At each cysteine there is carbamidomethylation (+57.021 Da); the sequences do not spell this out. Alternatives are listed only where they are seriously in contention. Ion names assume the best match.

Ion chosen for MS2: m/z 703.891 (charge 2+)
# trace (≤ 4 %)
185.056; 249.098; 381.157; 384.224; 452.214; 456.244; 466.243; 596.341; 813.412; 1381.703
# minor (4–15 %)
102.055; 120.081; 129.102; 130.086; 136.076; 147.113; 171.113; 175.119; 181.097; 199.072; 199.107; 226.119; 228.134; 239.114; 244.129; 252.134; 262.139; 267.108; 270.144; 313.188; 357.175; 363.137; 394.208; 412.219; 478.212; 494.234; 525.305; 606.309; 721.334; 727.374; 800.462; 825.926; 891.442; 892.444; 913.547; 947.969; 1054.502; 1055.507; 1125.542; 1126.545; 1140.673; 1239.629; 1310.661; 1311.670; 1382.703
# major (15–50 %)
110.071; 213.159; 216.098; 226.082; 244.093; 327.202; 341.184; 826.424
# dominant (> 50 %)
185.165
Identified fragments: 175.119 is y1, 800.462 is y7, 913.547 is y8, 1140.673 is y10, 267.108 is b2, 494.234 is b4, 249.098 is b2-H2O, 239.114 is a2, 466.243 is a4, 102.055 is imm E, 110.071 is imm H
First choice: HENIIGINDIIR [0.90]
Elemental formula: C61H103N19O19; Monoisotopic mass: 1405.7678 Da; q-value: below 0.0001; Residues the ladder does not order: H1-E2, N3-I4, G6-I11
Apparently also in the isolation window: VINEPTAAALAYGLDKSEDK (3+, m/z 702.36): 147.113 is y1, 213.159 is b2, 262.139 is y2, 327.202 is b3, 456.244 is b4, 478.212 is y4, 606.309 is y5, 721.334 is y6, 891.442 is y8, 1054.502 is y9, 1125.542 is y10

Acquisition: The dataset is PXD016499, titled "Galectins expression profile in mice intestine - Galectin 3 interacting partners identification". The sample was taken from Mus musculus. Sample conditions: strain: C57BL/6; material: jejunum enterocytes. Cleavage enzyme: trypsin. Which fragmentation method? HCD.